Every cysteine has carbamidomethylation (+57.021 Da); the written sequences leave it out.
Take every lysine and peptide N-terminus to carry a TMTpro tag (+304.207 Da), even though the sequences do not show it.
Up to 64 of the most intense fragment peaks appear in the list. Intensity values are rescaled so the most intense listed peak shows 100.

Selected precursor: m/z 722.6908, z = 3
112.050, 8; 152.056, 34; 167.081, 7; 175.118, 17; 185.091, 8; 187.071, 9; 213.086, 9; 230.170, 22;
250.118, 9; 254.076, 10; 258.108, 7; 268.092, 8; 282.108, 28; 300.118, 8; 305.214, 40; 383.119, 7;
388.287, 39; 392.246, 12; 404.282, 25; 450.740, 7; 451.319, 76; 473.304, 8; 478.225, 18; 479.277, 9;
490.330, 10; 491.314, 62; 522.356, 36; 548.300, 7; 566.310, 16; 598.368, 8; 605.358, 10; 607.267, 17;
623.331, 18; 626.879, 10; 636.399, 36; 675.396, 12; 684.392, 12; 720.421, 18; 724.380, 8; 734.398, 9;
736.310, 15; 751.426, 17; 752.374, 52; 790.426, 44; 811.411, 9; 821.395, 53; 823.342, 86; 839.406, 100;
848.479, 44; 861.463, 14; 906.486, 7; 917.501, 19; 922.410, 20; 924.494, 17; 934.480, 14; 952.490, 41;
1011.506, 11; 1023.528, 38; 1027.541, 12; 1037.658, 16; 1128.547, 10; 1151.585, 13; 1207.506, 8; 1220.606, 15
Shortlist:
1) SSSGESLAQS(+79.97)PDNAK (near certain)
Formula: C74[13C]14H147N20[15N]4O36P
Share of listed intensity explained: 52%
Bond coverage: 14 of 14
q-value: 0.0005
Organism: Mus musculus
Measured neutral mass: 2165.051 Da
Order not fixed by the main ion series: none
Identified fragments:
- 185.091: internal PD-CO
- 187.071: internal GE
- 213.086: internal PD
- 305.214: intact tag
- 392.246: b1
- 451.319: y1
- 479.277: b2
- 522.356: y2
- 548.300: b3-H2O
- 566.310: b3
- 623.331: b4
- 636.399: y3
- 724.380: a5
- 734.398: y4-NH3
- 751.426: y4
- 752.374: b5
- 811.411: a6
- 821.395: b6-H2O
- 839.406: b6
- 848.479: y5
- 917.501: y6-H3PO4
- 924.494: a7
- 934.480: b7-H2O
- 952.490: b7
- 1023.528: b8
- 1151.585: b9
- 1220.606: b10-H3PO4

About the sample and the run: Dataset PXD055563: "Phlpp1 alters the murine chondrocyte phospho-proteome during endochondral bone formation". Sample species: Mus musculus. Sample conditions: material: chondrocytes; extract: phosphopeptide enriched (Fe-NTA); fraction: 02. Proteins were subjected to digestion with trypsin. The peptides were measured on Orbitrap Fusion Lumos.